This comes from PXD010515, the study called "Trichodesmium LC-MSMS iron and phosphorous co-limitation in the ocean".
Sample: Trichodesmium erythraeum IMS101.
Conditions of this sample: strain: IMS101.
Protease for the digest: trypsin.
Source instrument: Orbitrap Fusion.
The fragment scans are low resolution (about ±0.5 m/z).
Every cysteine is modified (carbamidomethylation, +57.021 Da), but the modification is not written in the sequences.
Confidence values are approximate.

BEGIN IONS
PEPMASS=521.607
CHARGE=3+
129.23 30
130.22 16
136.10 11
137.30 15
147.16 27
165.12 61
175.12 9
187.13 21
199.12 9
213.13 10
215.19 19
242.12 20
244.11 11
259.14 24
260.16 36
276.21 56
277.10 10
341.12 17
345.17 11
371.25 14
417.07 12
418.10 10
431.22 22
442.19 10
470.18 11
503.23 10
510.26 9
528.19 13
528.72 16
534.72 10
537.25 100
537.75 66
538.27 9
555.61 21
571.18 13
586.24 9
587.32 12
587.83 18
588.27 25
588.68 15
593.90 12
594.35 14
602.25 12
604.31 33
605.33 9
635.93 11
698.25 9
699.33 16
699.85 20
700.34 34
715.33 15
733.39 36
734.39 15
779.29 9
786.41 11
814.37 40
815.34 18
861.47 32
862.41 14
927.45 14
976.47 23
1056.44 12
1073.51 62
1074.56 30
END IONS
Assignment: FQLTPDKETNEIK, near certain, 99%
Backbone bonds with an ion: 9 of 12
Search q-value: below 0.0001
Protein match: SSS sodium solute transporter superfamily (Tery_3406, Q10Z17)
Taxon: Trichodesmium erythraeum
Residues whose order the peaks leave open: F1-Q2, L3-T4, N10-E11
Explained peaks: 147.16 (y1); 259.14 (b2-NH3); 260.16 (y2); 276.21 (b2); 371.25 (y3-H2O or b3-H2O); 431.22 (y7++); 503.23 (y4); 537.25 (y9++); 587.32 (b5); 587.83 (y10++ or b10++); 604.31 (y5); 605.33 (y5 iso1); 733.39 (y6); 734.39 (y6 iso1); 861.47 (y7); 862.41 (y7 iso1); 976.47 (y8); 1073.51 (y9); 1074.56 (y9 iso1)